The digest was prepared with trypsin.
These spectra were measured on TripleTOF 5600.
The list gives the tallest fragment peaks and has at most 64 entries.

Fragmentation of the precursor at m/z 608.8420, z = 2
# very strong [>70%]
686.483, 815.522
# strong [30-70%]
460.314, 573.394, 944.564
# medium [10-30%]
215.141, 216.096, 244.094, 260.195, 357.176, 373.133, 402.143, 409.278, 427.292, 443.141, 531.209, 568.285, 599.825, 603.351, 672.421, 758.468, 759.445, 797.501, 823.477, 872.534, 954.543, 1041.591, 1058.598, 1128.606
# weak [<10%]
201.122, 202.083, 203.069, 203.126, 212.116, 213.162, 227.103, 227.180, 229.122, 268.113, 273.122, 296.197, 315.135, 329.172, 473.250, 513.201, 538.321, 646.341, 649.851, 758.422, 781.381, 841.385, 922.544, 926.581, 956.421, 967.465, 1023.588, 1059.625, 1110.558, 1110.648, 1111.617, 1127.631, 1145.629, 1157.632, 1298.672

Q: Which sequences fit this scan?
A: ASNEEILTVLK
Reliability: 0.99
Other contenders: none

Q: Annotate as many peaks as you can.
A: 260.195: y2, 460.314: y4, 573.394: y5, 686.483: y6, 815.522: y7, 944.564: y8, 1058.598: y9, 1145.629: y10, 273.122: b3, 531.209: b5, 797.501: y7-H2O, 1041.591: y9-NH3, 1127.631: y10-H2O, 1128.606: y10-NH3, 513.201: b5-H2O, 841.385: b8-NH3, 201.122: TV internal, 202.083: SN internal, 216.096: NE-CO internal, 244.094: NE internal, 373.133: NEE internal, 427.292: ILTV internal

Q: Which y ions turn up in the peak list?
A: y2, y4, y5, y6, y7, y8, y9 and y10.